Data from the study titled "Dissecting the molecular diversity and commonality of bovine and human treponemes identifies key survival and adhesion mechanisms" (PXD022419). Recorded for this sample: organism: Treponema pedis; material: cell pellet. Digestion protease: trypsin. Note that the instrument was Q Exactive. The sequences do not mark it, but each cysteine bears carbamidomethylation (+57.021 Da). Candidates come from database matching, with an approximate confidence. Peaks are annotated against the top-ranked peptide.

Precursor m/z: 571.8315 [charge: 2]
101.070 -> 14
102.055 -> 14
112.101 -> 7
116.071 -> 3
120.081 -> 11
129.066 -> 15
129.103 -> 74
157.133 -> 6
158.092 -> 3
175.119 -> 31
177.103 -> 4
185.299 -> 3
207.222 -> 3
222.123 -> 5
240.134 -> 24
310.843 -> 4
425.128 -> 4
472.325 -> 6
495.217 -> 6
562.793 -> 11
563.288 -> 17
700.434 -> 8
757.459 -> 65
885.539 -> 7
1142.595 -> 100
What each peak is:
101.070: a2
102.055: imm(E)
129.066: b2
158.092: y1-NH3
175.119: y1
472.325: y4
700.434: y6
757.459: y7
Candidates:
- GAEKGEVIALR - 99%
PTMs: none; Matched intensity: 35%; Protein match: M20/M25/M40 family peptidase (TPE_0674, S5ZST7); Location: 64-74; Observed mass: 1141.648 Da; Order not shown by the fragments: G1-A2, E3-K4, E6-V7, I8-L10